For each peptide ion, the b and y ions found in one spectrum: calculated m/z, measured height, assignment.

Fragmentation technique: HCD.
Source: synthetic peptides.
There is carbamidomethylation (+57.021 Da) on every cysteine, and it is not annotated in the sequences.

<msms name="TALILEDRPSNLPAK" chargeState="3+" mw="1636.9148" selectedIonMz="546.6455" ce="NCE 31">
<Mz>147.113 173.092 218.150 286.176 315.203 399.260 428.287 441.761 499.275 563.796 620.338 676.880 726.414 733.422 768.941 882.516 1239.669</Mz>
<RelativeIntensity>133 462 20 252 281 43 23 48 117 192 999 746 53 954 149 28 36</RelativeIntensity>
<label>"y1" "b2" "y2" "b3" "y3" "b4" "y4" "y8 2+" "y9 2+" "y10 2+" "y11 2+" "y12 2+" "y7" "y13 2+" "y14 2+" "y8" "y11"</label>
</msms>

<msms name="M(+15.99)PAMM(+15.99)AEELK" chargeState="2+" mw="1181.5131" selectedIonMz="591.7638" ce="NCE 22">
<Mz>147.113 245.095 260.197 316.133 389.239 447.173 469.720 518.246 589.319 736.355 794.288 867.395 923.331 938.432 1035.485</Mz>
<RelativeIntensity>576 689 627 540 128 246 216 316 789 529 179 999 417 756 442</RelativeIntensity>
<label>"y1" "b2" "y2" "b3" "y3" "b4" "y8 2+" "y9 2+" "y5" "y6" "b7" "y7" "b8" "y8" "y9"</label>
</msms>

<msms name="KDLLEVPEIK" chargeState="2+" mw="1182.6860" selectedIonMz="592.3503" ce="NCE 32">
<Mz>147.113 244.129 260.197 349.708 357.213 389.239 398.234 470.297 486.292 585.361 599.340 698.408 714.403 795.461 827.487 924.504 940.571 1037.588 1055.598</Mz>
<RelativeIntensity>338 224 566 4 187 29 17 107 999 260 116 349 294 22 256 280 242 73 288</RelativeIntensity>
<label>"y1" "b2" "y2" "b6 2+" "b3" "y3" "b7 2+" "b4" "y4" "y5" "b5" "b6" "y6" "b7" "y7" "b8" "y8" "b9" "y9"</label>
</msms>

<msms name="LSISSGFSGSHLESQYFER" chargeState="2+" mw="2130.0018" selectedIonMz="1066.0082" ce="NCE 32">
<Mz>175.119 201.123 304.162 451.230 604.788 614.293 648.304 720.331 822.376 829.384 865.892 909.408 958.427 965.950 1009.466 1071.510 1208.569 1295.601 1352.623 1439.655 1643.745 1730.777 1817.809</Mz>
<RelativeIntensity>550 485 161 233 182 447 155 156 385 952 418 734 995 153 469 762 658 402 983 999 439 173 162</RelativeIntensity>
<label>"y1" "b2" "y2" "y3" "y9 2+" "y4" "y10 2+" "y12 2+" "y14 2+" "y6" "y15 2+" "y16 2+" "y7" "y17 2+" "y18 2+" "y8" "y9" "y10" "y11" "y12" "y14" "y15" "y16"</label>
</msms>

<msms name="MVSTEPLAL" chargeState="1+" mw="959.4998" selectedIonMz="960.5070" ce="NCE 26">
<Mz>203.139 231.116 316.223 413.276 419.196 542.318 548.238 643.366 645.291 758.375 829.412</Mz>
<RelativeIntensity>14 36 19 999 16 40 157 15 32 84 191</RelativeIntensity>
<label>"y2" "b2" "y3" "y4" "b4" "y5" "b5" "y6" "b6" "b7" "b8"</label>
</msms>

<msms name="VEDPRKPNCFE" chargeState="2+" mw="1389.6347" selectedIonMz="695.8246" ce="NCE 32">
<Mz>148.060 229.118 295.129 344.145 363.201 455.159 468.749 475.729 524.256 548.764 569.202 581.769 597.299 622.298 646.290 666.255 725.394 794.350 822.447 936.490 950.451 1047.504 1162.531 1291.574</Mz>
<RelativeIntensity>18 103 50 74 5 25 6 3 999 13 6 40 18 25 38 50 45 26 5 26 9 169 23 7</RelativeIntensity>
<label>"y1" "b2" "y2" "b3" "b6 2+" "y3" "b8 2+" "y7 2+" "y8 2+" "b9 2+" "y4" "y9 2+" "b5" "b10 2+" "y10 2+" "y5" "b6" "y6" "b7" "b8" "y7" "y8" "y9" "y10"</label>
</msms>

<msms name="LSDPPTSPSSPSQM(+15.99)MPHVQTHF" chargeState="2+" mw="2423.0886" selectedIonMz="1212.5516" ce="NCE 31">
<Mz>303.145 404.193 532.251 631.320 698.336 865.432 907.403 1006.454 1054.980 1455.651 1542.683 1726.768</Mz>
<RelativeIntensity>90 112 129 109 307 304 111 92 999 153 123 244</RelativeIntensity>
<label>"y2" "y3" "y4" "y5" "b7" "y7" "y16 2+" "y18 2+" "y19 2+" "y12" "y13" "y15"</label>
</msms>

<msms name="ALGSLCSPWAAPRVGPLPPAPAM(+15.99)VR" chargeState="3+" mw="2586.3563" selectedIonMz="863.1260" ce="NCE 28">
<Mz>175.119 185.128 242.150 329.182 427.731 442.266 602.297 689.329 737.422 757.403 772.940 808.459 854.455 901.498 950.025 993.541 1073.556 1130.098 1202.125</Mz>
<RelativeIntensity>42 196 384 198 363 52 60 70 342 68 217 214 362 114 999 586 746 95 168</RelativeIntensity>
<label>"y1" "b2" "b3" "b4" "y8 2+" "b5" "b6" "b7" "y14 2+" "y7" "y15 2+" "y16 2+" "y8" "y17 2+" "y18 2+" "y19 2+" "y20 2+" "y21 2+" "y23 2+"</label>
</msms>

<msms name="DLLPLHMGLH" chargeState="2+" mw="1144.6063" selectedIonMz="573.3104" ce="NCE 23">
<Mz>156.077 229.118 269.161 326.182 342.202 402.713 457.223 459.255 515.797 594.282 689.398 707.366 804.419 820.439 877.460 917.503 990.544</Mz>
<RelativeIntensity>160 432 11 19 189 567 34 328 43 49 25 29 999 18 15 81 108</RelativeIntensity>
<label>"y1" "b2" "y2" "y3" "b3" "y7 2+" "y4" "y8 2+" "y9 2+" "y5" "b6" "y6" "y7" "b7" "b8" "y8" "b9"</label>
</msms>

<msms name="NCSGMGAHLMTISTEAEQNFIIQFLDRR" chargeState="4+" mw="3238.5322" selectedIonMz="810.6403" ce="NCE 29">
<Mz>166.114 175.119 275.081 280.169 331.220 362.113 408.150 419.134 464.692 530.212 530.817 580.736 604.351 627.327 656.338 661.372 725.402 771.395 789.923 825.442 854.776 889.963 897.462 940.487 960.149 984.003 989.160 1040.545 1042.504 1091.069 1156.589 1213.131 1281.660 1345.690</Mz>
<RelativeIntensity>123 144 999 27 390 111 160 36 119 47 32 101 68 43 45 110 297 46 308 700 160 442 132 584 410 925 906 387 81 351 390 148 77 57</RelativeIntensity>
<label>"y2 2+" "y1" "b2" "y4 2+" "y2" "b3" "b8 2+" "b4" "b9 2+" "b10 2+" "y8 2+" "b11 2+" "y9 2+" "y15 3+" "y16 3+" "y10 2+" "y11 2+" "y19 3+" "y12 2+" "y13 2+" "y21 3+" "y14 2+" "y23 3+" "y15 2+" "y25 3+" "y16 2+" "y26 3+" "y17 2+" "y27 3+" "y18 2+" "y19 2+" "y20 2+" "y21 2+" "y23 2+"</label>
</msms>

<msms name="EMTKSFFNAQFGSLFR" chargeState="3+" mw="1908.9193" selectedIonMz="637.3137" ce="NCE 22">
<Mz>175.119 261.090 322.187 363.700 427.730 435.271 463.248 493.226 522.303 528.745 577.265 579.325 592.774 593.804 666.308 667.338 724.333 726.393 774.902 825.425 854.452 871.402 925.489 985.445 1056.482 1184.541</Mz>
<RelativeIntensity>30 49 80 183 114 67 63 44 130 153 13 957 193 27 102 10 36 999 30 127 332 49 82 65 100 101</RelativeIntensity>
<label>"y1" "b2" "y2" "y6 2+" "y7 2+" "y3" "y8 2+" "b8 2+" "y4" "b9 2+" "b5" "y5" "b10 2+" "y10 2+" "b11 2+" "y11 2+" "b6" "y6" "y13 2+" "y14 2+" "y7" "b7" "y8" "b8" "b9" "b10"</label>
</msms>

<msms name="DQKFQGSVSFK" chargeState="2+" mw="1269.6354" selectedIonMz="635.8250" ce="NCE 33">
<Mz>147.113 244.093 294.181 372.188 381.213 396.188 450.235 480.282 514.282 519.256 567.314 578.311 624.335 704.336 752.394 791.368 890.437 899.462 977.469 1027.557 1124.537</Mz>
<RelativeIntensity>516 560 384 132 589 23 27 115 659 307 111 218 635 23 444 25 24 999 23 305 12</RelativeIntensity>
<label>"y1" "b2" "y2" "b3" "y3" "b7 2+" "y8 2+" "y4" "y9 2+" "b4" "y5" "y10 2+" "y6" "b6" "y7" "b7" "b8" "y8" "b9" "y9" "b10"</label>
</msms>

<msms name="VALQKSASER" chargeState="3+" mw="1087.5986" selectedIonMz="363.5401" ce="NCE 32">
<Mz>171.113 175.119 304.162 339.182 391.194 403.212 459.754 462.231 495.272 549.263 677.358 805.416 918.500</Mz>
<RelativeIntensity>150 326 39 86 167 29 43 258 76 999 724 215 9</RelativeIntensity>
<label>"b2" "y1" "y2" "y6 2+" "y3" "y7 2+" "y8 2+" "y4" "y9 2+" "y5" "y6" "y7" "y8"</label>
</msms>

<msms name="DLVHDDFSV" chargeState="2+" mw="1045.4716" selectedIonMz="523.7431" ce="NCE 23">
<Mz>118.086 205.118 229.118 328.187 348.153 352.187 421.688 465.204 580.273 695.299 719.299 818.368 842.368 929.400</Mz>
<RelativeIntensity>632 616 78 13 10 14 35 133 44 212 37 87 999 960</RelativeIntensity>
<label>"y1" "y2" "b2" "b3" "b6 2+" "y3" "b7 2+" "b8 2+" "b5" "b6" "y6" "y7" "b7" "b8"</label>
</msms>